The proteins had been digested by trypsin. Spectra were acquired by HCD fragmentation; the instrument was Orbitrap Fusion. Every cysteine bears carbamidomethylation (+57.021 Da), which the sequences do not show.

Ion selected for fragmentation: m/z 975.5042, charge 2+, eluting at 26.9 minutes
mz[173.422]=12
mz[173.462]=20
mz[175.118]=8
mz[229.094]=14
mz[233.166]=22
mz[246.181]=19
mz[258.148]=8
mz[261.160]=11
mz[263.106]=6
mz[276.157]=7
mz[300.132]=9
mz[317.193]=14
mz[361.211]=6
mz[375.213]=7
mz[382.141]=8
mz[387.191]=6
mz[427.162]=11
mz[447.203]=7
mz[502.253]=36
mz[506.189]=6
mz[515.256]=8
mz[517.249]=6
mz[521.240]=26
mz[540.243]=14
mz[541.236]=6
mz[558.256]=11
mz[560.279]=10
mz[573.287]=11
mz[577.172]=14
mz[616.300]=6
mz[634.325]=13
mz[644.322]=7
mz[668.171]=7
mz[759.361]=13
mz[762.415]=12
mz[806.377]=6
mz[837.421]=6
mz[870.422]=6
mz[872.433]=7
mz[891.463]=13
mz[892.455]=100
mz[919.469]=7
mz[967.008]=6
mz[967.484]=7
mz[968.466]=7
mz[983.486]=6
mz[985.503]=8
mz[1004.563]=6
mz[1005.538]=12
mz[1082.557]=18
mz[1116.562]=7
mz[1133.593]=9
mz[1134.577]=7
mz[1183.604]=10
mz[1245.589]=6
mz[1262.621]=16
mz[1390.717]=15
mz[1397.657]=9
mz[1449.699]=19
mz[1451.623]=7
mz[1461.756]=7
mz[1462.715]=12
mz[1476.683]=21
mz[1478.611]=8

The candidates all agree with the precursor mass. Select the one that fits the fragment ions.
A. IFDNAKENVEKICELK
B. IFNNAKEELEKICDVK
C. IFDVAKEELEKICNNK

Option B.

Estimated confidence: 99%
Fragment ions: [(246.181, "y2"), (361.211, "y3"), (521.240, "y4"), (634.325, "y5"), (762.415, "y6"), (891.463, "y7"), (1004.563, "y8"), (1133.593, "y9"), (1262.621, "y10"), (1390.717, "y11"), (1461.756, "y12"), (261.160, "b2"), (560.279, "b5"), (1116.562, "y9-NH3"), (1245.589, "y10-NH3"), (233.166, "a2"), (967.008, "prec-NH3^2+"), (300.132, "NNA internal"), (387.191, "KEE internal"), (447.203, "FNNA internal")]